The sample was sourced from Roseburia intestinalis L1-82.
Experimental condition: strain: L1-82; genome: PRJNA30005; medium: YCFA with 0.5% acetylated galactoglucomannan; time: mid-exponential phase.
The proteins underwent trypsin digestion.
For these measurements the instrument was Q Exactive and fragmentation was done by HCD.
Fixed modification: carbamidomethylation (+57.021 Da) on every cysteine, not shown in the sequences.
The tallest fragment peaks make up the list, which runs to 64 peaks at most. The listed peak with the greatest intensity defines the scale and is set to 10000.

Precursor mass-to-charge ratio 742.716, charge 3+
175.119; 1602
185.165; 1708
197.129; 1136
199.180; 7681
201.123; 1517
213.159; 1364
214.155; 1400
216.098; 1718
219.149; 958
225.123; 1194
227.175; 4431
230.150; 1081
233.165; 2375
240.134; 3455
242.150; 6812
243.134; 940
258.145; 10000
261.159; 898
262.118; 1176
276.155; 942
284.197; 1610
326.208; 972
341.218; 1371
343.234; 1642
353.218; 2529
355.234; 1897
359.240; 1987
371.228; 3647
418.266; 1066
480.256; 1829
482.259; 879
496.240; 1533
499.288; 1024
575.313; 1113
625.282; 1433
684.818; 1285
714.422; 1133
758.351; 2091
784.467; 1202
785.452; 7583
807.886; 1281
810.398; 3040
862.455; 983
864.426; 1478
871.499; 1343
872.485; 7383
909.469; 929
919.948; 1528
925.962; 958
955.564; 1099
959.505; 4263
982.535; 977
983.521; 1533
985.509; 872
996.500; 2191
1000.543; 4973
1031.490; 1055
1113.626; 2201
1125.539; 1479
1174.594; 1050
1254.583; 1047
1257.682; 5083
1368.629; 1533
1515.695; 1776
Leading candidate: SGILQLVFNEESVGKEGYEK, probability 50%; else SGILQIVFNEESVGKEGYEK, probability 50%
Neutral mass: 2225.126 Da
What each peak is, assuming the first:
175.119; 1602 = unassigned
185.165; 1708 = unassigned
197.129; 1136 = unassigned
199.180; 7681 = unassigned
201.123; 1517 = unassigned
213.159; 1364 = unassigned
214.155; 1400 = unassigned
216.098; 1718 = unassigned
219.149; 958 = unassigned
225.123; 1194 = unassigned
227.175; 4431 = unassigned
230.150; 1081 = a(3)
233.165; 2375 = unassigned
240.134; 3455 = b(3)-H2O
242.150; 6812 = unassigned
243.134; 940 = unassigned
258.145; 10000 = b(3)
261.159; 898 = unassigned
262.118; 1176 = unassigned
276.155; 942 = y(2)
284.197; 1610 = int GIL
326.208; 972 = unassigned
341.218; 1371 = int QLV
343.234; 1642 = a(4)
353.218; 2529 = b(4)-H2O
355.234; 1897 = int ILQ
359.240; 1987 = unassigned
371.228; 3647 = b(4)
418.266; 1066 = unassigned
480.256; 1829 = unassigned
482.259; 879 = b(5)-NH3
496.240; 1533 = y(4)
499.288; 1024 = b(5)
575.313; 1113 = unassigned
625.282; 1433 = y(5)
684.818; 1285 = y(12)^2+
714.422; 1133 = unassigned
758.351; 2091 = y(13)^2+
784.467; 1202 = unassigned
785.452; 7583 = unassigned
807.886; 1281 = y(14)^2+
810.398; 3040 = y(7)
862.455; 983 = unassigned
864.426; 1478 = y(15)^2+
871.499; 1343 = unassigned
872.485; 7383 = unassigned
909.469; 929 = y(8)
919.948; 1528 = y(16)-NH3^2+
925.962; 958 = unassigned
955.564; 1099 = unassigned
959.505; 4263 = unassigned
982.535; 977 = unassigned
983.521; 1533 = unassigned
985.509; 872 = unassigned
996.500; 2191 = y(9)
1000.543; 4973 = unassigned
1031.490; 1055 = unassigned
1113.626; 2201 = unassigned
1125.539; 1479 = y(10)
1174.594; 1050 = unassigned
1254.583; 1047 = y(11)
1257.682; 5083 = unassigned
1368.629; 1533 = y(12)
1515.695; 1776 = y(13)
Probably co-isolated: MKLIEVIAGVNTPDETVSAIK/3 at m/z 743.41, with 418.266: y(4) | 714.422: b(6) | 862.455: y(8) | 955.564: b(9) | 959.505: y(9) | 1174.594: y(11)